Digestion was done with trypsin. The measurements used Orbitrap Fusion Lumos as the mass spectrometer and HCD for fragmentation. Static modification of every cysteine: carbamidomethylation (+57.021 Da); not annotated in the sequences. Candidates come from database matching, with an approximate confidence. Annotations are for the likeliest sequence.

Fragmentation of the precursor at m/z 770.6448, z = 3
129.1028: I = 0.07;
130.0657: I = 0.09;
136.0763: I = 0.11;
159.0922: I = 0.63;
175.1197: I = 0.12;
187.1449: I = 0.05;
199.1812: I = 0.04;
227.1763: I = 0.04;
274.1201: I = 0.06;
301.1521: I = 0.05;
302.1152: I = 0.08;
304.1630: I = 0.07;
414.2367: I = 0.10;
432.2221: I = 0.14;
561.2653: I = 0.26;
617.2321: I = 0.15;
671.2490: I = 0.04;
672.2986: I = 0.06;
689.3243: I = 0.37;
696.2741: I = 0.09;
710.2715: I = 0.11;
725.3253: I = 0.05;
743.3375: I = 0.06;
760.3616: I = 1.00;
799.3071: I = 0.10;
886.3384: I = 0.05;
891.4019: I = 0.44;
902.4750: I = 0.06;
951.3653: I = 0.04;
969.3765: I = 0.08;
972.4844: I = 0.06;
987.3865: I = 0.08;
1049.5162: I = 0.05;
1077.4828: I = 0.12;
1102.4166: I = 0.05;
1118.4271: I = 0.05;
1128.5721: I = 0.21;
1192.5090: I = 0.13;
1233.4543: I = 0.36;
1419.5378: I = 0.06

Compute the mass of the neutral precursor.
2308.913 Da, obtained as 3 × (m/z − 1.00728).

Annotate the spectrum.
175.1197 y1 +R, 304.1630 y2 +E, 432.2221 y3 +Q, 561.2653 y4 +E, 689.3243 y5 +Q, 760.3616 y6 +A, 891.4019 y7 +M, 1077.4828 y8 +W, 1192.5090 y9 +D, 671.2490 b6, 799.3071 b8 +GA, 886.3384 b9 +S, 987.3865 b10 +T, 1118.4271 b11 +M, 1233.4543 b12 +D, 617.2321 b12(2+), 1419.5378 b13 +W, 710.2715 b13(2+), 672.2986 y5-17, 743.3375 y6-17, 969.3765 b10-18, 274.1201 internal-DW-28, 302.1152 internal-DW, 159.0922 imm W

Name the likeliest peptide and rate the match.
MGETHDGASTMDWMAQEQER - near certain

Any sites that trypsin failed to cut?
It has none.

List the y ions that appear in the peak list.
y1, y2, y3, y4, y5, y6, y7, y8 and y9.

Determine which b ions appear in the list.
b6, b8, b9, b10, b11, b12 and b13.